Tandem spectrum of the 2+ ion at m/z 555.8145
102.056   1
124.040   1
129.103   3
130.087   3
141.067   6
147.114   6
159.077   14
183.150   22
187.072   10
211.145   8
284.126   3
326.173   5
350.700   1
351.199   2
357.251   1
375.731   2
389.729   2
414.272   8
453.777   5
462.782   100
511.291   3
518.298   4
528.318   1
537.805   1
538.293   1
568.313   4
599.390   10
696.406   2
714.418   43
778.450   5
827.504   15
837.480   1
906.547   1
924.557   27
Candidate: GEPIDGKGPIK
Match confidence: confident
Lower-ranked matches: -
Modified residues: none
Chemical formula: C49H83N13O16
Error: +5.7 ppm
Share of listed intensity explained: 92%
Backbone bonds with an ion: 7 of 10
From protein: ATP synthase subunit beta (atpD, A0A1M6HP77)
Measured neutral mass: 1109.614 Da
Cleavage: one end was not made by the enzyme
Ions assigned: 102.06 immonium E, 129.10 y1-H2O, 130.09 y1-NH3, 147.11 y1, 159.08 a2, 183.15 internal PI-CO, 187.07 b2, 211.15 internal PI, 284.13 b3, 326.17 internal PID, 357.25 y3, 414.27 y4, 453.78 y9-H2O++, 462.78 y9++, 511.29 internal PIDGK, 518.30 y10-H2O++, 568.31 internal PIDGKG, 599.39 y6, 696.41 y7-H2O, 714.42 y7, 827.50 y8, 906.55 y9-H2O, 924.56 y9

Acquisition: The sample under study is from Desulfofundulus sp. TPOSR. Sample conditions: strain: TPOSR (DSM 110707); genome: GCF_011393055.1; material: cells; time: mid-exponential phase. Digestion was done with trypsin. Instrument: Orbitrap Exploris 480; fragmentation: HCD.